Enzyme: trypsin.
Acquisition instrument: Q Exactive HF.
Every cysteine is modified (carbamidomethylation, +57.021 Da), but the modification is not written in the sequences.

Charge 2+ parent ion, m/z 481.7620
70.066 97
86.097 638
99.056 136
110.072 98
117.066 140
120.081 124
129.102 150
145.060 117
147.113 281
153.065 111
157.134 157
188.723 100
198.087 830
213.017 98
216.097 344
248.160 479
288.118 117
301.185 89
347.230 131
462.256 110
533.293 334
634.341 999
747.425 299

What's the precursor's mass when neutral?
Evaluating 2 × (m/z − 1.00728) gives 961.509 Da.

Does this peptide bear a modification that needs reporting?
No.

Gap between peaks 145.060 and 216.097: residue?
The separation is 71.037, consistent with alanine (A) at residue mass 71.037.

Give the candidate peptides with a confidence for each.
GSALTADVTK (99%)

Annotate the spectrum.
86.097 -> immonium L/I; 117.066 -> a2; 129.102 -> y1-H2O; 145.060 -> b2; 147.113 -> y1; 198.087 -> b3-H2O; 216.097 -> b3; 248.160 -> y2; 288.118 -> internal-TAD; 347.230 -> y3; 462.256 -> y4; 533.293 -> y5; 634.341 -> y6; 747.425 -> y7